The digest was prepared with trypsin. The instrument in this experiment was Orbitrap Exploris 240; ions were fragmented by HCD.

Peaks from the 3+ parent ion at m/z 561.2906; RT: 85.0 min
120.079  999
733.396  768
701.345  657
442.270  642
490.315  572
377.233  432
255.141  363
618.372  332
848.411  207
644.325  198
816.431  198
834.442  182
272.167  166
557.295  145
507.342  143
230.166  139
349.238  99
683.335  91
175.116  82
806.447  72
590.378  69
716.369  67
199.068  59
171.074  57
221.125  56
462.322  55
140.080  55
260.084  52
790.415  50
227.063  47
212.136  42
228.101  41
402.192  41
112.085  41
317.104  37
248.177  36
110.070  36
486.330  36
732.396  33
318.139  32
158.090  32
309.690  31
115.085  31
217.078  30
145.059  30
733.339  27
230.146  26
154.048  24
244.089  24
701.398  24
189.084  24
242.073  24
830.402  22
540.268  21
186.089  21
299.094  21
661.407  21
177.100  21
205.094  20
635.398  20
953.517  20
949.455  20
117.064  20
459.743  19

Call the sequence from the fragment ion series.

Precursor record: m/z 561.2906 | charge 3+ | neutral mass 1680.850 Da.

The y series goes from the C-terminus, and its starting value is water plus a proton (19.018):
y1 175.116: +156.098 = R
y2 272.167: +97.051 = P
y4 442.270: +170.103 = a gap consistent with A + V, or G + L/I
y5 557.295: +115.025 = D
y6 644.325: +87.030 = S
y7 701.345: +57.020 = G
y8 848.411: +147.066 = F
y9 949.455: +101.044 = T
Beyond the last y ion, up to the whole peptide (MH+): 732.40 = residues not identified by this step

b series, read from the N-terminus, starting from a proton (1.007):
b1 377.233: +376.226 = F with the terminal +229.16
b2 490.315: +113.082 = L/I
b3 618.372: +128.057 = Q
b4 733.396: +115.024 = D
b5 834.442: +101.046 = T

Putting the steps together: [+229.1629]-FLQDTFGSD<170.103>PR. This is not a full sequence. I and L are not distinguished.

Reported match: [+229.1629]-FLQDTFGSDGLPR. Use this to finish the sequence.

GL weighs 170.106, for the gap of 170.103.
Peptide mass: 1680.867 Da (calculated).

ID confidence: very high, 99%
Interpreted peaks:
y1: 175.116
y2: 272.167
y4: 442.270
y5: 557.295
y6: 644.325
y7: 701.345
y8: 848.411
y9: 949.455
b1: 377.233
b2: 490.315
b3: 618.372
b4: 733.396
b5: 834.442
y1-NH3: 158.090
y2-NH3: 255.141
y5-NH3: 540.268
y7-H2O: 683.335
y8-H2O: 830.402
b4-NH3: 716.369
b5-H2O: 816.431
a1: 349.238
a2: 462.322
a3: 590.378
a5: 806.447
internal-GS-CO: 117.064
internal-GS: 145.059
internal-FG-CO: 177.100
internal-DT-CO: 189.084
internal-DT-H2O: 199.068
internal-FG: 205.094
internal-DT: 217.078
internal-GSD-H2O: 242.073
internal-QD: 244.089
internal-GSD: 260.084
internal-GSDG: 317.104
Imm-R-NH3: 112.085
Imm-F: 120.079
cleaved tag: 230.166